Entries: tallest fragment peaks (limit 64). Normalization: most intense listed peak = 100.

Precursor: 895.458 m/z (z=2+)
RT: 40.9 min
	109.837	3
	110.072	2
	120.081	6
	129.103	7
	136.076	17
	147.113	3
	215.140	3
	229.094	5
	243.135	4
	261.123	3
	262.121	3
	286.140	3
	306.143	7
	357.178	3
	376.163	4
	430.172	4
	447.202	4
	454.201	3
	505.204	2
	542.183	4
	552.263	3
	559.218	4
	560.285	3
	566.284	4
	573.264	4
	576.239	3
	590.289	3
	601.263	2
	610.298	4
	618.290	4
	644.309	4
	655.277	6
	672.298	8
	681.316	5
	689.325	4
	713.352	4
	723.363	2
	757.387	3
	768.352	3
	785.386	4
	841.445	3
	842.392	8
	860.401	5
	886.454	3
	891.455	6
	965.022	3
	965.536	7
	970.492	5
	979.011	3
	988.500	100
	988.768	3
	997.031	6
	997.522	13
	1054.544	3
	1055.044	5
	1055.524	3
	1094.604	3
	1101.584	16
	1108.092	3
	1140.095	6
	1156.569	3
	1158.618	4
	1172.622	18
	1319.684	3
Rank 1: IENNFALPPIEEFEK (0.99)
PTMs: none | Theoretical neutral mass: 1788.8934 Da | Backbone bonds with an ion: 10 of 14 | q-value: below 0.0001 | Organism: Cellulophaga lytica | Observed mass: 1788.901 Da | Order taken from the database: I1-E2, P9-I10, E12-E14
Ion assignments:
m/z 120.081: Imm-F
m/z 129.103: y1-H2O
m/z 147.113: y1
m/z 215.140: a2
m/z 229.094: internal NN
m/z 243.135: b2
m/z 262.121: internal NF
m/z 357.178: b3
m/z 376.163: internal NNF
m/z 447.202: internal NNFA
m/z 454.201: b4-NH3
m/z 505.204: internal ENNF
m/z 552.263: y4
m/z 566.284: internal PPIEE
m/z 601.263: b5-NH3
m/z 618.290: b5
m/z 672.298: b6-NH3
m/z 681.316: y5
m/z 689.325: b6
m/z 713.352: internal PPIEEF
m/z 785.386: b7-NH3
m/z 886.454: precursor-H2O^2
m/z 891.455: y7
m/z 970.492: y8-H2O
m/z 988.500: y8
m/z 1101.584: y9
m/z 1172.622: y10
m/z 1319.684: y11

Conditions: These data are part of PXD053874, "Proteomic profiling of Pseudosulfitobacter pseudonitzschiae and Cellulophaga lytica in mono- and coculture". The study's record names Cellulophaga lytica and Pseudosulfitobacter pseudonitzschiae. Conditions of this sample: material: cells from agar colonies; medium: RMAR agar (1.2% agar). Digest: trypsin. Spectra were acquired by HCD fragmentation; the instrument was Orbitrap Exploris 480.